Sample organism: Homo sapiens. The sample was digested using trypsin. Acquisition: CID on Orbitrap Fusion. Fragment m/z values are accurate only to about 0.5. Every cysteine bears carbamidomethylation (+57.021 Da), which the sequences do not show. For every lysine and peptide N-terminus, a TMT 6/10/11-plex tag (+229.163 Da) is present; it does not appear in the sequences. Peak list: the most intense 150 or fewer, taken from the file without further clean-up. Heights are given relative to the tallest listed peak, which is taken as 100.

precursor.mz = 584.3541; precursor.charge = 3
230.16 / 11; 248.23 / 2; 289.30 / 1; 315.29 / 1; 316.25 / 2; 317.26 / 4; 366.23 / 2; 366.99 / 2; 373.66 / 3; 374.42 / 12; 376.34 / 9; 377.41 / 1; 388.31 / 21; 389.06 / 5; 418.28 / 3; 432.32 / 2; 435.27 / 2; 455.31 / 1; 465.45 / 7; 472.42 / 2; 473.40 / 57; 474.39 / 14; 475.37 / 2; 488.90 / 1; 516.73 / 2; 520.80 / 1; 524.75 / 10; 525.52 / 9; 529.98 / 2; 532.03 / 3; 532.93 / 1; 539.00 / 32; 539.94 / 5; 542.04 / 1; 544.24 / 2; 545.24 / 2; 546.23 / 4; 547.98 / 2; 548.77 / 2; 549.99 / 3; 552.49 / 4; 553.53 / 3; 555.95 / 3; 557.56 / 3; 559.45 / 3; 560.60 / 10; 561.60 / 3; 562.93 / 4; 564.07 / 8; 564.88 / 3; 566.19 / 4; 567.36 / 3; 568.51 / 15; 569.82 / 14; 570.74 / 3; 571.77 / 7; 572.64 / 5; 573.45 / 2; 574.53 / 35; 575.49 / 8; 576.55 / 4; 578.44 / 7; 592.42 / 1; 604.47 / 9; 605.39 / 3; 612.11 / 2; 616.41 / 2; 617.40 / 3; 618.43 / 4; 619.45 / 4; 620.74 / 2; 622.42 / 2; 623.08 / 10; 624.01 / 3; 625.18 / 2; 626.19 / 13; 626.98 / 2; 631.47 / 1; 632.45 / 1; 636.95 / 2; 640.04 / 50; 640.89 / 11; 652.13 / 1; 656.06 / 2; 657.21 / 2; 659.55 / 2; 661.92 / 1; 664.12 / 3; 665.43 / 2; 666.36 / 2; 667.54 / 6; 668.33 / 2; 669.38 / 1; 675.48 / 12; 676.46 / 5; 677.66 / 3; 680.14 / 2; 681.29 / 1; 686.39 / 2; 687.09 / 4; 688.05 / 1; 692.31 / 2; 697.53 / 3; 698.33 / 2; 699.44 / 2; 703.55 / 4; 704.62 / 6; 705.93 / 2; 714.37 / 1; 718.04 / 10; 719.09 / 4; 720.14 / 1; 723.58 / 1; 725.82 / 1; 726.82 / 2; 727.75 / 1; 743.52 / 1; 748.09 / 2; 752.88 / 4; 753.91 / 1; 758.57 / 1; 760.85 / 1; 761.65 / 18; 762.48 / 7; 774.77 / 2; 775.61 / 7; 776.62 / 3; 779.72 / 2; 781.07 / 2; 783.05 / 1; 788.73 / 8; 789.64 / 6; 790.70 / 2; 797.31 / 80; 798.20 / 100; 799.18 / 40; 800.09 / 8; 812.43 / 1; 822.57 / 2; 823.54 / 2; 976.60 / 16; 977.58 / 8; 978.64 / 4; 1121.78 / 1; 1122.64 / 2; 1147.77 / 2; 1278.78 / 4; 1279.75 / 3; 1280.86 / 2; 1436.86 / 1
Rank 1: STKPGFAMPK
P(correct): 99%
Modified residues: only the fixed ones; Chemical formula: C72[13C]12H138N15[15N]3O19S; Share of listed intensity explained: 33%; Protein: Protein AHNAK2 (AHNAK2, Q8IVF2); Position in protein: 5016-5025; Measured neutral mass: 1750.040 Da; Stretches of unproven order: P4-G5
Peak labels:
b1: 317.26
y1: 376.34
y1 isotope: 377.41
b3^2+: 388.31
b2: 418.28
b5^2+: 465.45
y2: 473.40
y2 isotope: 474.39
b6^2+: 539.00
b7^2+: 574.53
y3: 604.47
y3 isotope: 605.39
b8^2+: 640.04
y8^2+: 667.54
y4: 675.48
y4 isotope: 676.46
y9^2+: 718.04
b3: 775.61
b3 isotope: 776.62
y5: 822.57
y7: 976.60
y7 isotope: 977.58
b7: 1147.77
b8: 1278.78
b8 isotope: 1279.75